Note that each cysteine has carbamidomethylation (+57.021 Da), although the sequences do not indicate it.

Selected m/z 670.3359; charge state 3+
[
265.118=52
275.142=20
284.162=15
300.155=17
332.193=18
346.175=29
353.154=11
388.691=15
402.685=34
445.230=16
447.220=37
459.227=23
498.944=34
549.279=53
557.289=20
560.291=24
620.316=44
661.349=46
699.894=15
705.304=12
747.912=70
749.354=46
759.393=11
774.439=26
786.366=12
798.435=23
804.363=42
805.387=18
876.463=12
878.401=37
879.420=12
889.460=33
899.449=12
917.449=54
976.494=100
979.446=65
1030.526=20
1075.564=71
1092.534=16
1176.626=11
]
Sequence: ESHVHDVIITEEAPNYR
Confidence: strong, 90%
Modifications: none; Elemental formula: C87H133N25O30; Theoretical neutral mass: 2007.9650 Da; Mass error: +10.4 ppm; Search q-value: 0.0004; Protein match: Inosine-5'-monophosphate dehydrogenase (guaB, A0AAE6G7N4); Species: Myxococcus xanthus; Neutral mass: 2007.986 Da; Order taken from the database: E1-D6, P14-R17
Annotation:
y4^2+ 275.14
b6^2+ 353.15
b7^2+ 402.69
b8^2+ 459.23
y4 549.28
b10-H2O^2+ 557.29
y5 620.32
y6 749.35
b7 804.36
y7 878.40
b8 917.45
y8 979.45
b9 1030.53
y9 1092.53

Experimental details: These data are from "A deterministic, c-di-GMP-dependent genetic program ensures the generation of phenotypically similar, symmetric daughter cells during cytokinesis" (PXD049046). This sample is of Myxococcus xanthus origin. For digestion, trypsin was used. These are HCD spectra acquired on Orbitrap Exploris 480.